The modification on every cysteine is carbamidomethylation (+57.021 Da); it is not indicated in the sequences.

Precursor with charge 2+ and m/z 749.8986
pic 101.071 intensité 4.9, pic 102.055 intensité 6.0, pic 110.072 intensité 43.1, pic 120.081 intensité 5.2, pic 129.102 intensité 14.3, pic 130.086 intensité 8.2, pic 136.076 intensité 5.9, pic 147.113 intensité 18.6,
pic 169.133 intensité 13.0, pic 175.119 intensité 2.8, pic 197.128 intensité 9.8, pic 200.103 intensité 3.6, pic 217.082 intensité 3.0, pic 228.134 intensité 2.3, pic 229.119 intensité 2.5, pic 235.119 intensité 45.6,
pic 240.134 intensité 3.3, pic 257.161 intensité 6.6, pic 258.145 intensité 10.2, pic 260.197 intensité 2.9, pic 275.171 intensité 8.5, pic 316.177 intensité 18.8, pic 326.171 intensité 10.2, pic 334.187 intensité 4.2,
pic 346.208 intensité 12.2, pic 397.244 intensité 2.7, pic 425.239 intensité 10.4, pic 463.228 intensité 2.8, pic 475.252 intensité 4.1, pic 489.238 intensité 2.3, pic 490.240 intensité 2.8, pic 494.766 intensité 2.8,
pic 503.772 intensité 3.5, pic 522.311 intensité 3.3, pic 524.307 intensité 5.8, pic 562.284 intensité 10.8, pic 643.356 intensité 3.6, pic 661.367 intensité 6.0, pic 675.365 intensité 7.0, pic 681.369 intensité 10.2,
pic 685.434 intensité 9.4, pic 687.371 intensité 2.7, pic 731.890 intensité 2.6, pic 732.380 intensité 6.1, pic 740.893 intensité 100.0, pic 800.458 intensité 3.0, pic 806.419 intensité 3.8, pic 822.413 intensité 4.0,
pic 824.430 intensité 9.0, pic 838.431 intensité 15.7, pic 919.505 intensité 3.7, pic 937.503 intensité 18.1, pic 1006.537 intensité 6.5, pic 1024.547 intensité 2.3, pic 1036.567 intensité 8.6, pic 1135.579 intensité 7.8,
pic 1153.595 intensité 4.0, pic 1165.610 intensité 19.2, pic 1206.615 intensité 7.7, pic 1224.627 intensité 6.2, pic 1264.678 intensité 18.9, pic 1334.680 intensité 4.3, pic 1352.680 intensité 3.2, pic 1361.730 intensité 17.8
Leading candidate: HPVEVVYLSEAQK, 0.99
Modifications: none; Formula: C68H107N17O21; Monoisotopic mass: 1497.7827 Da; Precursor mass error: -0.1 ppm; Matched intensity: 88%; Species: Homo sapiens; Measured neutral mass: 1497.783 Da
Fragment ions:
pic 101.071 intensité 4.9 <immonium Q>, pic 102.055 intensité 6.0 <immonium E>, pic 110.072 intensité 43.1 <immonium H>, pic 120.081 intensité 5.2 <none>, pic 129.102 intensité 14.3 <y1-H2O>, pic 130.086 intensité 8.2 <y1-NH3>, pic 136.076 intensité 5.9 <immonium Y>, pic 147.113 intensité 18.6 <y1>,
pic 169.133 intensité 13.0 <int PV-CO>, pic 175.119 intensité 2.8 <none>, pic 197.128 intensité 9.8 <int PV>, pic 200.103 intensité 3.6 <int AQ>, pic 217.082 intensité 3.0 <int SE>, pic 228.134 intensité 2.3 <none>, pic 229.119 intensité 2.5 <int VE>, pic 235.119 intensité 45.6 <b2>,
pic 240.134 intensité 3.3 <none>, pic 257.161 intensité 6.6 <y2-H2O>, pic 258.145 intensité 10.2 <y2-NH3>, pic 260.197 intensité 2.9 <none>, pic 275.171 intensité 8.5 <y2>, pic 316.177 intensité 18.8 <b3-H2O>, pic 326.171 intensité 10.2 <int PVE>, pic 334.187 intensité 4.2 <b3>,
pic 346.208 intensité 12.2 <y3>, pic 397.244 intensité 2.7 <none>, pic 425.239 intensité 10.4 <int PVEV>, pic 463.228 intensité 2.8 <b4>, pic 475.252 intensité 4.1 <y4>, pic 489.238 intensité 2.3 <none>, pic 490.240 intensité 2.8 <none>, pic 494.766 intensité 2.8 <none>,
pic 503.772 intensité 3.5 <b9-H2O++>, pic 522.311 intensité 3.3 <none>, pic 524.307 intensité 5.8 <int PVEVV>, pic 562.284 intensité 10.8 <y5>, pic 643.356 intensité 3.6 <b6-H2O>, pic 661.367 intensité 6.0 <b6>, pic 675.365 intensité 7.0 <y6>, pic 681.369 intensité 10.2 <y12++>,
pic 685.434 intensité 9.4 <none>, pic 687.371 intensité 2.7 <int PVEVVY>, pic 731.890 intensité 2.6 <none>, pic 732.380 intensité 6.1 <none>, pic 740.893 intensité 100.0 <prec-H2O++>, pic 800.458 intensité 3.0 <none>, pic 806.419 intensité 3.8 <b7-H2O>, pic 822.413 intensité 4.0 <none>,
pic 824.430 intensité 9.0 <b7>, pic 838.431 intensité 15.7 <y7>, pic 919.505 intensité 3.7 <b8-H2O>, pic 937.503 intensité 18.1 <none>, pic 1006.537 intensité 6.5 <b9-H2O>, pic 1024.547 intensité 2.3 <b9>, pic 1036.567 intensité 8.6 <y9>, pic 1135.579 intensité 7.8 <b10-H2O>,
pic 1153.595 intensité 4.0 <b10>, pic 1165.610 intensité 19.2 <y10>, pic 1206.615 intensité 7.7 <b11-H2O>, pic 1224.627 intensité 6.2 <b11>, pic 1264.678 intensité 18.9 <y11>, pic 1334.680 intensité 4.3 <b12-H2O>, pic 1352.680 intensité 3.2 <b12>, pic 1361.730 intensité 17.8 <y12>

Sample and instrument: The specimen is from Homo sapiens. The sample: material: saliva; clinical group: healthy; fraction: 5. The protein sample was treated with trypsin for digestion. Ion dissociation was performed by HCD.